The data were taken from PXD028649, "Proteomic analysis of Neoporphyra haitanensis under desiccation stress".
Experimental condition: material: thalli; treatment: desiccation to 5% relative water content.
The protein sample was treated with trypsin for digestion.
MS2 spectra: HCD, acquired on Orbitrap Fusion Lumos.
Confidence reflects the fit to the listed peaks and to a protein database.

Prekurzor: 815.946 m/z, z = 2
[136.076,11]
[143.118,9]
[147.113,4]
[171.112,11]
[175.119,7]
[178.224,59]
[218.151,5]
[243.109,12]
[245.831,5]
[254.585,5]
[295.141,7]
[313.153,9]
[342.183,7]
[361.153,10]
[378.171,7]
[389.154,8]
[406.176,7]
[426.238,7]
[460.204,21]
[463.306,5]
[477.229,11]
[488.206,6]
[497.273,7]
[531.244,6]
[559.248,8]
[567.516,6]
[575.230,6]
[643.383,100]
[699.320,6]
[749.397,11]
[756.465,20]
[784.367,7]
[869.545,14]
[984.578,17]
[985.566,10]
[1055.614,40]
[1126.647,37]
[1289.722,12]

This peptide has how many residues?
It has 16 residues.

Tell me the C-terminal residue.
It is lysine (K).

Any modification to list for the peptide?
None.

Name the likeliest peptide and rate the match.
VAGNYAADLLPNTLAK (99%)

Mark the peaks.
[(147.113, "y(1)"), (218.151, "y(2)"), (643.383, "y(6)"), (756.465, "y(7)"), (869.545, "y(8)"), (984.578, "y(9)"), (1055.614, "y(10)"), (1126.647, "y(11)"), (1289.722, "y(12)"), (171.112, "b(2)"), (342.183, "b(4)"), (488.206, "b(5)-NH3"), (559.248, "b(6)-NH3"), (143.118, "a(2)"), (243.109, "AGN internal"), (295.141, "PNT-H2O internal"), (313.153, "PNT internal"), (406.176, "AGNY internal"), (426.238, "LPNT internal"), (497.273, "PNTLA internal"), (136.076, "imm Y")]